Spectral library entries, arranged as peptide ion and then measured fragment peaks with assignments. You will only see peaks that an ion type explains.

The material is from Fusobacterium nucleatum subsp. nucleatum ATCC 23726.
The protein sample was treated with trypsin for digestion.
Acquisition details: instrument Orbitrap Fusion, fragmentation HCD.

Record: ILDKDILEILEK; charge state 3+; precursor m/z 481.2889
129.104=100 "y1-H2O"
130.088=25 "y1-NH3"
147.115=59 "y1"
199.183=79 "a2"
215.143=23 "internal LE-CO"
227.179=27 "b2"
243.138=51 "internal LE"
244.134=31 "internal DK"
258.149=51 "y2-H2O"
276.160=56 "y2"
342.209=14 "b3"
356.225=32 "internal ILE"
357.222=20 "internal LDK"
359.163=33 "internal DKD"
389.248=68 "y3"
471.256=21 "internal DILE"
472.251=47 "internal LDKD"
502.333=47 "y4"
550.839=22 "y9++"
557.340=27 "a5"
585.337=53 "b5"
613.371=19 "y5-H2O"
631.378=59 "y5"
670.423=14 "a6"
698.422=50 "b6"
744.463=44 "y6"
857.540=24 "y7"
972.577=45 "y8"
Estimated confidence: 99%

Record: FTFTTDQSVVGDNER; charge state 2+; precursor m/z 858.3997
175.118=23 "y1"
221.129=45 "a2"
231.113=48 "b2-H2O"
249.124=53 "b2"
378.183=22 "b3-H2O"
418.206=55 "y3"
590.256=79 "y5"
689.326=75 "y6"
788.393=34 "y7"
875.435=100 "y8"
985.489=19 "y9-H2O"
986.468=33 "y9-NH3"
1003.493=76 "y9"
1118.518=55 "y10"
1219.557=59 "y11"
1320.602=43 "y12"
1467.675=16 "y13"
Estimated confidence: 99%

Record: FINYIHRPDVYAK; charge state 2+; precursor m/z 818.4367
136.075=21 "immonium Y"
147.112=34 "y1"
218.150=37 "y2"
228.135=10 "internal IN"
233.165=100 "a2"
250.119=22 "internal NY-CO"
261.160=39 "b2"
278.115=14 "internal NY"
375.203=74 "b3"
381.214=25 "y3"
480.283=19 "y4"
506.251=15 "internal HRPD"
510.273=20 "a4"
538.270=21 "b4"
578.800=28 "b9++"
628.331=12 "b10++"
688.359=18 "y11++"
692.362=23 "y6"
745.392=12 "b12++"
848.463=27 "y7"
944.507=17 "b7"
985.523=77 "y8"
1098.604=42 "y9"
1156.590=45 "b9"
1255.646=13 "b10"
1261.668=24 "y10"
1375.709=44 "y11"
Estimated confidence: 99%

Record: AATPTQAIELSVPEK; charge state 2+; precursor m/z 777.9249
143.081=17 "b2"
147.113=29 "y1"
226.118=10 "b3-H2O"
244.130=15 "b3"
373.209=100 "y3"
472.279=12 "y4"
559.300=12 "y5"
742.389=11 "y14++"
801.425=19 "y7"
914.506=15 "y8"
985.557=18 "y9"
1113.596=13 "y10"
1214.642=12 "y11"
Estimated confidence: 99%